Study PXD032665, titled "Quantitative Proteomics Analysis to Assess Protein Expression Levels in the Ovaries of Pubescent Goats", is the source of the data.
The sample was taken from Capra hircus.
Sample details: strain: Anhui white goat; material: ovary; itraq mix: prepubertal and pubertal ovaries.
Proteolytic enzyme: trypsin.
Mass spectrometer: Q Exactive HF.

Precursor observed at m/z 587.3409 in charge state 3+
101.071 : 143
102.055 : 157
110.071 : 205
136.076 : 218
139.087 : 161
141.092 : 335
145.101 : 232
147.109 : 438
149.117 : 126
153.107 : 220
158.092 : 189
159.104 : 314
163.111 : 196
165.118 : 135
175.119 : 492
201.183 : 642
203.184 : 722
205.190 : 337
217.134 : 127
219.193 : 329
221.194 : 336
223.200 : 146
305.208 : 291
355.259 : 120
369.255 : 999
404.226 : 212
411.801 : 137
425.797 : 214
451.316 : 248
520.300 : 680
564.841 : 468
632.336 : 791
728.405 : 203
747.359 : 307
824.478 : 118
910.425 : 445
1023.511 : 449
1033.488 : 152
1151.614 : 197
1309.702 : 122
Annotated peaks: [(101.071, "imm Q"), (102.055, "imm E"), (136.076, "imm Y"), (158.092, "y1-NH3+"), (175.119, "y1+"), (369.255, "b1++"), (404.226, "y3+"), (425.797, "b2++"), (564.841, "b4++"), (632.336, "y5+"), (747.359, "y6+"), (910.425, "y7+"), (1023.511, "y8+")]
Assignment: [+304.2054]-K[+304.2054]IYDVEQTR
Est. probability: 0.99
Modifications: an iTRAQ 8-plex tag on the N-terminus and an iTRAQ 8-plex tag on K1 | Elemental formula: C64[13C]14H130N20[15N]2O23 | Monoisotopic mass: 1759.0090 Da | Cleavages seen: 6 of 8 | Residues the ladder does not order: V5-E6, Q7-T8